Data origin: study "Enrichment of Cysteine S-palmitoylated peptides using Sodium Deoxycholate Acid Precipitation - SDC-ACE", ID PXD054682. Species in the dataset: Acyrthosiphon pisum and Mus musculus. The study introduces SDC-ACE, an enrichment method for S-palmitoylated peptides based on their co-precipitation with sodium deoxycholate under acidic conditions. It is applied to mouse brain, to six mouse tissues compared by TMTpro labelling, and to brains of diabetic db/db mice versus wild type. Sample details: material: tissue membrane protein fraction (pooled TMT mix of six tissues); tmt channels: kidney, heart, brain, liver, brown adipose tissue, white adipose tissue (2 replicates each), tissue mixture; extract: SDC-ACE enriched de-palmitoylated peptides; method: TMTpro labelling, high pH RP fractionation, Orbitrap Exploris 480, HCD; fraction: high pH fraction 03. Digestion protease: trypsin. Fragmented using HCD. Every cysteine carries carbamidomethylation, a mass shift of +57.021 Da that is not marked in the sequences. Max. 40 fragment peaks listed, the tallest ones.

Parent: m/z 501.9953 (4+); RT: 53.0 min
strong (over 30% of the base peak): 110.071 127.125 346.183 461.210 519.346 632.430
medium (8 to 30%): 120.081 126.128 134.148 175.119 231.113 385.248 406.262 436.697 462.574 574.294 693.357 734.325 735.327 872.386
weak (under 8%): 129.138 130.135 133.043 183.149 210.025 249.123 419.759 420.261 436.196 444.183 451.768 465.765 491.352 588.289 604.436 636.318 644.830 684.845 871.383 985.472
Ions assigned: 175.119: y1, 231.113: y5 3+, 588.289: y9 2+, 644.830: y10 2+, 693.357: y11 2+, 462.574: y11 3+, 636.318: y10-NH3 2+, 684.845: y11-NH3 2+, 249.123: a2, 120.081: F immonium, 133.043: C(cam) immonium
Matches: {"EFDDLPLAEQREACRR": "90%"}
Elemental formula: C83H133N27O29S; Precursor mass error: +1.9 ppm; Share of listed intensity explained: 17%; Bonds covered: 5 of 15; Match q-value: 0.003; Organism: Mus musculus; Stretches of unproven order: E1-L5, A8-R11, E12-R15